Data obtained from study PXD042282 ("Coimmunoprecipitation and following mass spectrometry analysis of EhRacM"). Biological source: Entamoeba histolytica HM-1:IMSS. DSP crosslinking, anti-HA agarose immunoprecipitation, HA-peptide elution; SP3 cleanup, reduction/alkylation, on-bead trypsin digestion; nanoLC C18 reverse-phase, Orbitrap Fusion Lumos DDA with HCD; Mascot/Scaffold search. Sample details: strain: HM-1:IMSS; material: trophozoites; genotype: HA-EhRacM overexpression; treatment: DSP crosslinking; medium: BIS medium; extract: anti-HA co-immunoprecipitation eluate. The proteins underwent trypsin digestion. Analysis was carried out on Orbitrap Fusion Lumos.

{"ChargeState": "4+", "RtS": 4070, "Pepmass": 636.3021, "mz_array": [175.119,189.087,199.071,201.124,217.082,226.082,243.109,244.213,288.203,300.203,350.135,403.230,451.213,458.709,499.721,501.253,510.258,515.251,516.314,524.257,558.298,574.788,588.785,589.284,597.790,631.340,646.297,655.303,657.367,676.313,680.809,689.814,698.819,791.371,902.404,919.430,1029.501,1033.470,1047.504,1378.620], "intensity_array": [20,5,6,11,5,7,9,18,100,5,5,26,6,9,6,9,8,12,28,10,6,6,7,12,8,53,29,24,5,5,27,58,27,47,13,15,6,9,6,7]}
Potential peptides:
1. ESLGIHHC(cam)LFDSINQC(cam)DLDLR	almost certain
Modified residues: carbamidomethylation on C8 and carbamidomethylation on C16; Elemental formula: C107H168N32O36S2; Theoretical neutral mass: 2541.1740 Da; Mass error: +2.1 ppm; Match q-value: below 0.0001; Order taken from the database: E1-S2, L3-L9
Ions assigned: 288.203 (y2), 689.814 (b12-H2O++), 631.340 (y5), 791.371 (y6), 646.297 (b11-H2O++), 516.314 (y4), 698.819 (b12++), 403.230 (y3), 655.303 (b11++), 175.119 (y1), 919.430 (y7), 902.404 (y7-NH3), 515.251 (b9-H2O++), 201.124 (int. SL), 524.257 (b9++), 458.709 (b8-H2O++), 1033.470 (y8), 243.109 (int. NQ), 597.790 (b10++), 588.785 (b10-H2O++), 1378.620 (b12-H2O), 1047.504 (b9), 451.213 (y7-H2O++), 199.071 (b2-H2O), 1029.501 (b9-H2O), 217.082 (b2), 189.087 (a2), 350.135 (int. FDS)